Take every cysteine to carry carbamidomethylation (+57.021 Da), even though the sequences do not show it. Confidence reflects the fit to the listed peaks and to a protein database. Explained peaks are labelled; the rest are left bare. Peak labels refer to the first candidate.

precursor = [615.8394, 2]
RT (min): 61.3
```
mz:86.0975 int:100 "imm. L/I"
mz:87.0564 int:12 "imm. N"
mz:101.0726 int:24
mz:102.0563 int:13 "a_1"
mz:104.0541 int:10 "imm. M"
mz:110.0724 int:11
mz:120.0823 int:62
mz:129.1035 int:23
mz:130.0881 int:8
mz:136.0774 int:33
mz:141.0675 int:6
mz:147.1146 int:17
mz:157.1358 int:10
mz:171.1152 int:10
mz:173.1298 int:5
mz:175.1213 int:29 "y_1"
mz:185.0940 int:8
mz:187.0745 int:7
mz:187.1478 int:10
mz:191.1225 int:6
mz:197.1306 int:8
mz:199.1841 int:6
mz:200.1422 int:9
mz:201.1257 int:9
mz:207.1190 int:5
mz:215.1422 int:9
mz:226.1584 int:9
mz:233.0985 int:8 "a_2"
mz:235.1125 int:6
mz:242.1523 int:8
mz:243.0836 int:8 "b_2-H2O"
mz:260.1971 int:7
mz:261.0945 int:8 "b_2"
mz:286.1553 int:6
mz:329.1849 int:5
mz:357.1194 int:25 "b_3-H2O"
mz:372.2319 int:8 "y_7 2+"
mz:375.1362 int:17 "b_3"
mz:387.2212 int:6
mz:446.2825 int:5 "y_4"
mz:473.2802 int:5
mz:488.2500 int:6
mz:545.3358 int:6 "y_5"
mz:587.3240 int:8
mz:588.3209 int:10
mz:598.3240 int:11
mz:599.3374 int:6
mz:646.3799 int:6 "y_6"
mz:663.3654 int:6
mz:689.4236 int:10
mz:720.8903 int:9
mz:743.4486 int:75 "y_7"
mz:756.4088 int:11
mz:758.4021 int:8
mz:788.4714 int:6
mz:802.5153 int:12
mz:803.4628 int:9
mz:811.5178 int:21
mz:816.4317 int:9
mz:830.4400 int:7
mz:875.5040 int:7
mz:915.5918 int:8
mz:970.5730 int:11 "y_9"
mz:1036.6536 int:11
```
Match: EMNLPTVSALR (99%)
Mods: none
Calculated monoisotopic mass: 1229.6438 Da
Precursor mass error: +16.6 ppm
Explained intensity: 40%
Bonds covered: 7 of 10
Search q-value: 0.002
From protein: Pyrroline-5-carboxylate reductase 2 (PYCR2, Q96C36)
Species: Homo sapiens
Observed mass: 1229.664 Da
Stretches of unproven order: E1-M2, S8-L10

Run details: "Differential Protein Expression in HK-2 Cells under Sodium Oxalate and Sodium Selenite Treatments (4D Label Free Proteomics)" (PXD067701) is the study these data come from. The sample comes from Homo sapiens. Conditions of this sample: strain: HK-2; material: cells; treatment: sodium oxalate. The proteins underwent trypsin digestion. MS/MS on Q Exactive, fragmentation by HCD.